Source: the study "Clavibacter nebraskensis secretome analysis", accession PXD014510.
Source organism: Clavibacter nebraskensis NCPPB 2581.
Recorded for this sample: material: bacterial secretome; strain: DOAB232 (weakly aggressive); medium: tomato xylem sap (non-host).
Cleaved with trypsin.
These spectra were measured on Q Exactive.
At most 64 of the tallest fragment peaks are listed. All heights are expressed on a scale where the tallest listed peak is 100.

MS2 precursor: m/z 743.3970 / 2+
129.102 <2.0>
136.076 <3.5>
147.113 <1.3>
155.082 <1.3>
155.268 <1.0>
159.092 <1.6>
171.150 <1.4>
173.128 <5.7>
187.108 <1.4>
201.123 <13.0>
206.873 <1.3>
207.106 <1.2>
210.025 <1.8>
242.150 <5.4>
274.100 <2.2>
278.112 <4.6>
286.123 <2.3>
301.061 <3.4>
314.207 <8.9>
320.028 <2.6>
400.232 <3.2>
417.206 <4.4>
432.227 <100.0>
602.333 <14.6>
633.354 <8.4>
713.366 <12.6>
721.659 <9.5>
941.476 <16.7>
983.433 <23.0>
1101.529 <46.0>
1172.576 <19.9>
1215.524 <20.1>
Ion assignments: 147.113 y1, 432.227 y4, 602.333 y6, 1172.576 y11, 201.123 b2, 314.207 b3, 941.476 b9, 129.102 y1-18, 713.366 y7-17, 173.128 a2, 155.082 internal PG, 242.150 internal IAG, 286.123 internal PGM, 159.092 imm W
Best hit: SLIAGWQQGIPGMK
ID confidence: secure
Modified residues: none
Precursor error: -1.0 ppm
Share of listed intensity explained: 60%
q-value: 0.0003
Taxon: Clavibacter nebraskensis
Order taken from the database: S1-L2, A4-Q8, P11-M13